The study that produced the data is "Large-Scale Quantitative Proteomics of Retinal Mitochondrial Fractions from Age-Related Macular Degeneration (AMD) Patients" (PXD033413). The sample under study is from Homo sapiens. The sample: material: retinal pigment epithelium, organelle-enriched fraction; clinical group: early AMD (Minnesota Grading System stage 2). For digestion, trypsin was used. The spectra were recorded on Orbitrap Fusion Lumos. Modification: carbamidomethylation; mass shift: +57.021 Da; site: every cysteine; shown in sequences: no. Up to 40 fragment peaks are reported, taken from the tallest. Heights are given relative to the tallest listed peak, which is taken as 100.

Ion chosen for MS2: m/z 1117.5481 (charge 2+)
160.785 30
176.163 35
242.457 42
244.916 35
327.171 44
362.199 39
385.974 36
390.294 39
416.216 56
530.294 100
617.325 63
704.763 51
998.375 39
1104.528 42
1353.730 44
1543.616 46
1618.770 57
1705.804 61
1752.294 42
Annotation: 362.199 [y4], 530.294 [y6], 617.325 [y7], 1104.528 [y11], 1618.770 [y16], 1705.804 [y17], 416.216 [b4]
Assignment: LSSQISAGEEKWN[Deamidated]SVSPASAGK
P(correct): 75%
Runners-up: none
Precursor neutral mass: 2233.082 Da